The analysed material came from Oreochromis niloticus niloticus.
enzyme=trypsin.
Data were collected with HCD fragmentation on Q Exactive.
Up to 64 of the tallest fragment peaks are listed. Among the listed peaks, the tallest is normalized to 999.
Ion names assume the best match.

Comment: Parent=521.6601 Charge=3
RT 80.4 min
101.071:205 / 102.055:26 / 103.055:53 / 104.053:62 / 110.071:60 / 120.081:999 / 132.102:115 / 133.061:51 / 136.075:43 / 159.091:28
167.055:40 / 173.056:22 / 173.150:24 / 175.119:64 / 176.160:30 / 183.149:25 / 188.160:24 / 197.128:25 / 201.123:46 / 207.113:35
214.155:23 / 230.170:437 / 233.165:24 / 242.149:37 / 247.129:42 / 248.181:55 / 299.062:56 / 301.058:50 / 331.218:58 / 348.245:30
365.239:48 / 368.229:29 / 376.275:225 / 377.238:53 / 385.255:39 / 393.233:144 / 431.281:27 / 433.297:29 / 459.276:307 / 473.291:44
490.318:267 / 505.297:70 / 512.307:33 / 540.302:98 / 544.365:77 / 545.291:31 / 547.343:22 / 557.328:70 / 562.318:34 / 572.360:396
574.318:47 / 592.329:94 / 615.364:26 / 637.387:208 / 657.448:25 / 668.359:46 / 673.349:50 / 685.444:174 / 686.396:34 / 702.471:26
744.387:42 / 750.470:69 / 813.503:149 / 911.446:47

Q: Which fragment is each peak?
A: y1 +K(+229.16) = 376.275; y2 +N = 490.318; y3 +F = 637.387; y4 +L = 750.470; b1 +(+229.16)-T = 331.218; b2 +Q = 459.276; b3 +L = 572.360; b4 +L = 685.444; b5 +Q = 813.503; y2-NH3 = 473.291; a2 = 431.281; a3 = 544.365; a4 = 657.448; int QL-CO = 214.155; int QL = 242.149; imm(Q) = 101.071; imm(F) = 120.081; tag ion = 230.170

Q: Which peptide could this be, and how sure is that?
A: (+229.16)-TQLLQLFNK(+229.16)
Conf.: almost certain, 99%
Likely co-fragmented peptide: (+229.16)-WEQAMAMVPLR (3+), giving y1 = 175.119; y3 = 385.255; b2 = 545.291; y5 = 615.364; b3 = 673.349; y6 = 686.396; b4 = 744.387